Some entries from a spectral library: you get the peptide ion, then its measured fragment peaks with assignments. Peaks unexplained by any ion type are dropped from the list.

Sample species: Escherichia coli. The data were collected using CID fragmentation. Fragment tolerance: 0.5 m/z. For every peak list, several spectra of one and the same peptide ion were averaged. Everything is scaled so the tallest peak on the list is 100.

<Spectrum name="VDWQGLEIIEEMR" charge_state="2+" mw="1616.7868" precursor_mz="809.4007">
<m_z>306.30 383.10 401.20 435.20 529.20 546.10 564.20 565.30 569.30 586.30 677.20 678.30 682.20 699.20 700.20 702.30 772.40 919.40 920.30 923.40 941.20 942.30 1032.60 1033.60 1036.50 1037.60 1054.30 1055.30 1071.50 1089.50 1090.50 1183.40 1184.40 1200.60 1217.40 1312.40 1313.40 1443.50 1444.60</m_z>
<intensity>13 4 5 25 9 6 79 18 3 7 76 21 11 19 6 48 5 71 27 6 32 13 23 6 8 4 39 20 4 100 44 17 8 9 20 7 5 5 6</intensity>
<annotation>"y2" "b3-H2O" "b3" "y3" "b4" "y4-H2O" "y4" "y4+i" "b5-NH3" "b5" "y5" "y5+i" "b6-NH3" "b6" "b6+i" "y11(2+)" "y6-H2O" "y7" "y7+i" "b8-H2O" "b8" "b8+i" "y8" "y8+i" "b9-H2O" "b9-H2O+i" "b9" "b9+i" "y9-H2O" "y9" "y9+i" "b10" "b10+i" "y10-NH3" "y10" "b11" "b11+i" "b12" "b12+i"</annotation>
</Spectrum>
How sure: 99%

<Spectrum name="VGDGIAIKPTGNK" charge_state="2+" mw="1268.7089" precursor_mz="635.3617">
<m_z>272.10 424.10 442.10 471.30 495.20 498.20 499.70 513.20 516.20 517.20 557.40 586.00 598.30 608.30 626.50 644.40 645.30 739.30 740.30 754.20 757.30 758.30 810.40 811.40 812.30 828.30 829.30 941.40 1123.50 1124.30</m_z>
<intensity>5 5 13 5 12 13 95 11 52 15 24 26 10 19 66 15 7 6 6 5 45 21 10 13 7 100 50 6 6 5</intensity>
<annotation>"b3" "b5-H2O" "b5" "y9(2+)" "b6-H2O" "y5-H2O" "y10(2+)" "b6" "y5" "y5+i" "y11(2+)" "y12(2+)" "a7" "b7-H2O" "prec-H2O(2+)" "y6" "y6+i" "y7-H2O" "y7-NH3" "b8" "y7" "y7+i" "y8-H2O" "y8-NH3" "y8-NH3+i" "y8" "y8+i" "y9" "b12" "b12+i"</annotation>
</Spectrum>
How sure: 99%

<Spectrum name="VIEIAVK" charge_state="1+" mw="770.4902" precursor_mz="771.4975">
<m_z>314.20 317.30 342.20 430.30 431.30 455.30 456.20 498.30 526.20 527.20 559.30 560.40 625.30 626.30 753.50</m_z>
<intensity>11 24 22 49 7 24 5 24 100 16 26 7 42 8 21</intensity>
<annotation>"a3" "y3" "b3" "y4" "y4+i" "b4" "b4+i" "a5" "b5" "b5+i" "y5" "y5+i" "b6" "b6+i" "prec-H2O"</annotation>
</Spectrum>
How sure: 99%